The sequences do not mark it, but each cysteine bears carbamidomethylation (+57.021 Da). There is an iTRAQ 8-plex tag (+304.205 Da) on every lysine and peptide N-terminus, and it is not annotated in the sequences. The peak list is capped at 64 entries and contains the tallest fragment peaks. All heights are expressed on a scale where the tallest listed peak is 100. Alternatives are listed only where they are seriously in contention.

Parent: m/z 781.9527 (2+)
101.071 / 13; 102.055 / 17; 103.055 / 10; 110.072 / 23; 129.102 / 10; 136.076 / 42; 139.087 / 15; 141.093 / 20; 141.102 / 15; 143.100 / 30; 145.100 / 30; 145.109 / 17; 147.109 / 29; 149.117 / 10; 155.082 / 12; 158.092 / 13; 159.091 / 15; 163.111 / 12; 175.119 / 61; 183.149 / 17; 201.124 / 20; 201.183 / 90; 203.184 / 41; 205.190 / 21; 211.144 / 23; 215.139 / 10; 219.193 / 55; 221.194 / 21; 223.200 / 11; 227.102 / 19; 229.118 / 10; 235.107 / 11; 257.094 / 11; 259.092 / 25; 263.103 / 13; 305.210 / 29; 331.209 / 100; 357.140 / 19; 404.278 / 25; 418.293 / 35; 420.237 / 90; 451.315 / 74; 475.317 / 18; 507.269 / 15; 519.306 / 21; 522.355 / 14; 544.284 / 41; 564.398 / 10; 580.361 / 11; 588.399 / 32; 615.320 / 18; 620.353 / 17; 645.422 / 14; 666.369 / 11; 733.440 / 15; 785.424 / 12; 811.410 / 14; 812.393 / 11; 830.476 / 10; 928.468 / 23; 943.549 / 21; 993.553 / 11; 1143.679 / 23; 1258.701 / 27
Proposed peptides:
* DSLLASLLDGVR: 99%
Precursor mass error: -4.7 ppm; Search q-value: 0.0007; Protein match: DnaJ homolog subfamily C member 13 (DNAJC13, O75165); Measured neutral mass: 1561.891 Da; Order taken from the database: A5-D9, G10-V11
Fragment annotation: 331.209 y3, 420.237 b1, 175.119 y1, 1143.679 y11, 943.549 y9, 620.353 b3, 733.440 b4, 507.269 b2, 158.092 y1-NH3, 830.476 y8

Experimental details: Species sampled: Homo sapiens. Sample conditions: material: uterosacral ligament connective tissue. Digest: trypsin. What were the spectra measured on? Q Exactive.